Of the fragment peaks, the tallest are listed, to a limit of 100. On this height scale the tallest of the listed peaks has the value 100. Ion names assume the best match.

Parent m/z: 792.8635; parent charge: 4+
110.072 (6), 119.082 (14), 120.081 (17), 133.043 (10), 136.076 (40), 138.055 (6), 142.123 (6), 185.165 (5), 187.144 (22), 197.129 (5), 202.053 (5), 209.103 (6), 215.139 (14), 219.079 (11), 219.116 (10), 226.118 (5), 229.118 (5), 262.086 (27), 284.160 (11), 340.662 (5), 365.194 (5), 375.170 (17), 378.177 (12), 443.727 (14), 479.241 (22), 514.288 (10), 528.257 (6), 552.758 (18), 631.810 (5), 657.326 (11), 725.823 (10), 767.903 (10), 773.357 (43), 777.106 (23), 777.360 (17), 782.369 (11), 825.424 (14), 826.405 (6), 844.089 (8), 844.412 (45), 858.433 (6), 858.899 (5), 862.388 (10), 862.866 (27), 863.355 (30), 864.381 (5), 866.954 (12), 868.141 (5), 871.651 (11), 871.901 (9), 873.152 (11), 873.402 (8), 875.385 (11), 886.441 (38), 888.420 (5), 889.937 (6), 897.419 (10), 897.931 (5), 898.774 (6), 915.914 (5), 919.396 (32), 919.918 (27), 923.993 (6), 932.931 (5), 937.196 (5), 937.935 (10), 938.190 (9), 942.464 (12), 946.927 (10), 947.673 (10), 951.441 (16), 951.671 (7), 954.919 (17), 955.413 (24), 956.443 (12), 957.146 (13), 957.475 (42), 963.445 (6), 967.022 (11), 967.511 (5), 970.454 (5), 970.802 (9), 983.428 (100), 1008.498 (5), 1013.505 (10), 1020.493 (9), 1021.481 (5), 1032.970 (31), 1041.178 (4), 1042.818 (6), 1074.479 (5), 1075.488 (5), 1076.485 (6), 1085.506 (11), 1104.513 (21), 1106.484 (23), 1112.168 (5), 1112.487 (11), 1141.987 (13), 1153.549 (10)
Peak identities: 657.326 [y5] | 942.464 [y7 +WV] | 1013.505 [y8 +A] | 862.866 [y13^2] | 919.396 [y14^2 +I] | 954.919 [y15^2 +A] | 983.428 [y16^2 +G] | 1032.970 [y17^2 +V] | 1106.484 [y18^2 +M[+15.9949]] | 1141.987 [y19^2 +A] | 209.103 [b2 +HA] | 365.194 [b4 +GV] | 528.257 [b5 +Y] | 773.357 [b8 +STG] | 886.441 [b9 +L] | 443.727 [b9^2] | 957.475 [b10 +A] | 479.241 [b10^2] | 1104.513 [b11 +M[+15.9949]] | 552.758 [b11^2] | 1074.479 [y18-CH4SO^2] | 378.177 [b8-H2O^2] | 219.079 [int. AM[+15.9949]] | 375.170 [int. AM[+15.9949]VG] | 110.072 [H immonium] | 120.081 [F immonium] | 133.043 [C(cam) immonium] | 136.076 [Y immonium] | 955.413 [y15^2 13C]
Proposed sequence: HAGVYSTGLAM[+15.9949]VGAIC[+57.0215]DFC[+57.0215]EAWVC[+57.0215]HGRK, probability 99%
PTMs: oxidation on M11, carbamidomethylation on C16, carbamidomethylation on C19 and carbamidomethylation on C24
Elemental formula: C136H206N40O40S4
Share of listed intensity explained: 47%
Bonds covered: 14 of 27
From protein: Zinc finger protein 330 (ZNF330, Q9Y3S2)
Taxon: Homo sapiens
Stretches of unproven order: H1-A2, G3-V4, S6-G8, C16-E20, W22-V23, C24-K28

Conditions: The sample originates from Homo sapiens. Conditions of this sample: strain: Jurkat; extract: K-GG peptide immunoprecipitation; method: SILAC triple labelling (light/medium/heavy), basic reversed-phase fractionation; fraction: basic reversed-phase fraction 5. Proteins were proteolysed with trypsin. Fragmentation by HCD.